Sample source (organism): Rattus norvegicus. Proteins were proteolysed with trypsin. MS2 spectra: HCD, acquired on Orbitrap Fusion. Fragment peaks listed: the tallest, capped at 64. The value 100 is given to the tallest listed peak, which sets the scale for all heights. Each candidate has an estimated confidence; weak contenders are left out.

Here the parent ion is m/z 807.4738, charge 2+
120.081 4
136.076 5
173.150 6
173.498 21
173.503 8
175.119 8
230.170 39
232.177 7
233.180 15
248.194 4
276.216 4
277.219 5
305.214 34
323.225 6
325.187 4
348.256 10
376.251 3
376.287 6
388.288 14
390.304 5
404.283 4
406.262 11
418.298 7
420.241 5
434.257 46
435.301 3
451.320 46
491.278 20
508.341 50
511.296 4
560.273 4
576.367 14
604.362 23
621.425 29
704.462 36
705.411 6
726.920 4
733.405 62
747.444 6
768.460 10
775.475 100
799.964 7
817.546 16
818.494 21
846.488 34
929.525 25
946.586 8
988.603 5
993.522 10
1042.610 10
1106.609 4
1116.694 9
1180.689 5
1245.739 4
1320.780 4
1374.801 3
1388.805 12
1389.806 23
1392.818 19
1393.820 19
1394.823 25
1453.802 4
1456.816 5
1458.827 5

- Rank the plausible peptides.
  [TMTpro]-EGLEIM[Oxidation]IGK[TMTpro]
Probability correct: 99%

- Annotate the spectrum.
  {"intact tag": 305.214, "a1": 406.262, "b1": 434.257, "y1": 451.320, "b2": 491.278, "y2": 508.341, "a3": 576.367, "b3": 604.362, "y3": 621.425, "y4-CH4SO": 704.462, "a4": 705.411, "b4": 733.405, "y4": 768.460, "prec-CH4SO++": 775.475, "y5-CH4SO": 817.546, "a5": 818.494, "b5": 846.488, "b6-CH4SO": 929.525, "y6-CH4SO": 946.586, "b6": 993.522, "b7-CH4SO": 1042.610, "b7": 1106.609, "y8-CH4SO": 1116.694, "y8": 1180.689}